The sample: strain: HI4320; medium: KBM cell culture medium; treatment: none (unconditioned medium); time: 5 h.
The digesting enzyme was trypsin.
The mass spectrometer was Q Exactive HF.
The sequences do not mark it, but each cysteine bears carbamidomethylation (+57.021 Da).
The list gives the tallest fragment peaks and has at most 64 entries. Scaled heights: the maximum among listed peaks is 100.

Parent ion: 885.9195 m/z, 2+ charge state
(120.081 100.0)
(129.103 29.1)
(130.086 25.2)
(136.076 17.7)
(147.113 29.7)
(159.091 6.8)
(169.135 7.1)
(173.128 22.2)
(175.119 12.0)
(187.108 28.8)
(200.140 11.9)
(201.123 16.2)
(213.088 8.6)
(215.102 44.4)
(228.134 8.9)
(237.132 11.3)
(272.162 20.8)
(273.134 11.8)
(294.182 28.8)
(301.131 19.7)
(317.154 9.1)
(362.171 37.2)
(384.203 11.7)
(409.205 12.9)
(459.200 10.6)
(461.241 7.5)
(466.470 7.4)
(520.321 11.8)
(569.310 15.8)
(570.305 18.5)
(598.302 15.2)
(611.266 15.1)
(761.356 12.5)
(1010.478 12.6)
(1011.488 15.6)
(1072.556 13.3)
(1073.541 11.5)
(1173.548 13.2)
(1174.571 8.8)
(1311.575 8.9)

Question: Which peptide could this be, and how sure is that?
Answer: DVFVHYSAIQSDDFK
Confidence in the match: confident
Could also be: none

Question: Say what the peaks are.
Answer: 120.081 imm(F); 129.103 y1-18; 130.086 y1-17; 136.076 imm(Y); 147.113 y1; 187.108 a2; 215.102 b2; 272.162 internal SAI; 273.134 internal HY-28; 294.182 y2; 301.131 internal HY; 362.171 b3; 384.203 internal FVH; 409.205 y3; 459.200 internal HYSA; 461.241 b4; 570.305 a5; 598.302 b5; 611.266 y5; 761.356 b6; 1010.478 y9; 1011.488 y9 isotope; 1173.548 y10

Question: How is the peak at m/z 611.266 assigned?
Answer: m/z 611.266: y5, the last 5 residues (SDDFK), charge 1+.

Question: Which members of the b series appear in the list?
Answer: b2, b3, b4, b5 and b6.

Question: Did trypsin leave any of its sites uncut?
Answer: None present.